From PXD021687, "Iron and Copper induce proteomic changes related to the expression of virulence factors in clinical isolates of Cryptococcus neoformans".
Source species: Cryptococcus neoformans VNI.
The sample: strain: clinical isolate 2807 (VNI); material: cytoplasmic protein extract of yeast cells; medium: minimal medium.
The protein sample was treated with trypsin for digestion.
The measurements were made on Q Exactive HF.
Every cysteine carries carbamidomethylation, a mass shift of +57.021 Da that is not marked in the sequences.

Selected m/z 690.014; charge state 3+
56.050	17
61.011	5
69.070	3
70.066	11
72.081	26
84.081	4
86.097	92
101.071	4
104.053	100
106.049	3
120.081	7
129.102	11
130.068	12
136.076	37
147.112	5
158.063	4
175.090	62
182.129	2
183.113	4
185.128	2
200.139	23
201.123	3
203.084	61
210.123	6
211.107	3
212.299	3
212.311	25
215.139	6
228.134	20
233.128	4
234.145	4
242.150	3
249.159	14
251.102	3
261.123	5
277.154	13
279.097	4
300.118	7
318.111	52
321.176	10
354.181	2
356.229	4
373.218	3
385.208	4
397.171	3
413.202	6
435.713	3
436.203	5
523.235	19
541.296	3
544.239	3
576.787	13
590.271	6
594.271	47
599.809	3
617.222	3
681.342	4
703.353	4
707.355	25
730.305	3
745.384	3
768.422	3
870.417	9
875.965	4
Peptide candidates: {"MADPSDLKGAVIYLASDSSK": "99%"}
Chemical formula: C89H146N22O32S
Monoisotopic mass: 2067.0194 Da
Share of listed intensity explained: 78%
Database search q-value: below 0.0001
Protein's organism: Cryptococcus neoformans
Observed mass: 2067.020 Da
Explained peaks:
70.066 immonium P
72.081 immonium V
84.081 immonium K-NH3
86.097 immonium L/I
104.053 immonium M
129.102 y1-H2O
136.076 immonium Y
147.112 y1
175.090 a2
185.128 internal LA
203.084 b2
228.134 internal GAV
234.145 y2
249.159 internal IY-CO
277.154 internal IY
300.118 internal DPS
318.111 b3
321.176 y3
354.181 y7 2+
356.229 internal KGAV
413.202 internal PSDL
435.713 y8 2+
436.203 y4
523.235 y5
541.296 internal PSDLK
594.271 y6
599.809 b12 2+
617.222 b6
681.342 b13 2+
707.355 y7
730.305 b7
870.417 y8
875.965 y17 2+